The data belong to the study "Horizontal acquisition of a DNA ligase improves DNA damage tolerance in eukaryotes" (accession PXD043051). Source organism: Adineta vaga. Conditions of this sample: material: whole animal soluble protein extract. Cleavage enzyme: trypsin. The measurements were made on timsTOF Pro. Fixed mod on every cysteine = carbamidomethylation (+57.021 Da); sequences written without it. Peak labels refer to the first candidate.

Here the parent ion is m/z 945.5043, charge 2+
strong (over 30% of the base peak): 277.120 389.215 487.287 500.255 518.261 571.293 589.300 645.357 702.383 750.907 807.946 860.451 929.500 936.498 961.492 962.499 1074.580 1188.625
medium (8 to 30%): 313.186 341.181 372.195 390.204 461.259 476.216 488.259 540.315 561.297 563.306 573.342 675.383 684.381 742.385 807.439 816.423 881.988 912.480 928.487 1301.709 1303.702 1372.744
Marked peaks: y4 = 487.287 | b5 = 589.300 | y9 M+1 = 962.499 | y9 = 961.492 | y11 = 1188.625 | b5-18 = 571.293 | parent-18^2 = 936.498 | y8 = 860.451 | b4 = 518.261 | b6 = 702.383 | y6 = 645.357 | b8 = 929.500 | y14^2 = 750.907 | b2 = 277.120 | b4-18 = 500.255 | y10 = 1074.580 | b7 = 816.423 | b6-18 = 684.381 | b3-18 = 372.195 | y12 = 1301.709 | y13 = 1372.744 | PDK internal = 341.181 | y14-17^2 = 742.385 | b8-17 = 912.480 | LQA internal = 313.186 | b3 = 390.204 | y15^2 = 807.439
Shortlist:
1) EFLQAINITSQGTPDKK (prob. 99%)
PTMs: none
Theoretical neutral mass: 1888.9894 Da
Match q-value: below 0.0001
Measured neutral mass: 1888.994 Da
Residues the ladder does not order: E1-F2, S10-Q11, G12-T13, P14-K17